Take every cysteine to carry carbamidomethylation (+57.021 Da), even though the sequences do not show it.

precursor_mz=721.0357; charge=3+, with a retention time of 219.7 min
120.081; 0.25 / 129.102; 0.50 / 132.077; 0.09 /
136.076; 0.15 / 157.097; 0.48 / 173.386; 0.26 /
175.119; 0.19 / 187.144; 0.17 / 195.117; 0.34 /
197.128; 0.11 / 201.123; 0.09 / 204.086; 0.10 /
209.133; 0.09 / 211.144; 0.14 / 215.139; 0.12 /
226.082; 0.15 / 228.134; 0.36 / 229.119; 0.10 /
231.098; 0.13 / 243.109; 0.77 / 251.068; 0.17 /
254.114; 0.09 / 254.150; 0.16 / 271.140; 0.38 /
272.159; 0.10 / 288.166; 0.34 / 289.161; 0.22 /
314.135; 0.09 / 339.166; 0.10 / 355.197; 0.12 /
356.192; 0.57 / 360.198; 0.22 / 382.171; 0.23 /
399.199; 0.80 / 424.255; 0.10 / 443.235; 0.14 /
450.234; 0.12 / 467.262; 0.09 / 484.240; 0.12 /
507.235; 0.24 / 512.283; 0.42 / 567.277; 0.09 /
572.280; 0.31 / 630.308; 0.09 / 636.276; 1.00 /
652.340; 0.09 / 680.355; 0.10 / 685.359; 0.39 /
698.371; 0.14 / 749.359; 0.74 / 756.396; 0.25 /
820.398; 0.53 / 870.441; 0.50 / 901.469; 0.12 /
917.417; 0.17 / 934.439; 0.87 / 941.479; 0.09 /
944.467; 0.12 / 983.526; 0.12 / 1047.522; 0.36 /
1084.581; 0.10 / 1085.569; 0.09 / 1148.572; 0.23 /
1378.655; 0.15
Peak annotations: y1 +R 175.119 | y2 +N 289.161 | y3 +A 360.198 | y4 +M(ox) 507.235 | y5 +E 636.276 | y6 +I 749.359 | y7 +A 820.398 | y8 +N 934.439 | y9 +L 1047.522 | y10 +T 1148.572 | y12 +TE 1378.655 | b1 +(carb)-L 157.097 | b2 +N 271.140 | b3 +Q 399.199 | b4 +I 512.283 | y4-CH4SO 443.235 | y5-CH4SO 572.280 | y6-CH4SO 685.359 | y7-CH4SO 756.396 | y8-CH4SO 870.441 | y8-NH3 917.417 | y9-CH4SO 983.526 | y10-CH4SO 1084.581 | y11-H2O 2+ 630.308 | b2-NH3 254.114 | b3-NH3 382.171 | b6-H2O 652.340 | a1 129.102 | int(TL-CO) 187.144 | int(TL-H2O) 197.128 | int(TL) 215.139 | int(LN) 228.134 | int(TE) 231.098 | int(NQ) 243.109 | int(IGT-H2O) 254.150 | int(IGT) 272.159 | int(NQI) 356.192
Interpretation: (carb)-LNQIGTLTETLNAIEM(ox)ANR
Confidence: 0.90
Alternatives: none
Modifications: carbamylation on the N-terminus and oxidation on M16 | Chemical formula: C89H153N27O33S | Precursor mass error: +0.4 ppm | Matched intensity: 77% | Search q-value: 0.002 | Neutral mass: 2160.085 Da | Residues the ladder does not order: G5-L7, T8-E9

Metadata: Label-free metaproteomics of stool microbes from healthy volunteers and ulcerative colitis patients, run in parallel with 16S rRNA sequencing, to find proteins differing between the groups. A subset of samples was also enriched with a biotinylated fluorophosphonate probe to profile active serine hydrolases. Conditions of this sample: organism: human gut microbiota; material: fecal microbes (stool). The proteins were cleaved with trypsin. Mass spectrometer Orbitrap Fusion, fragmentation HCD.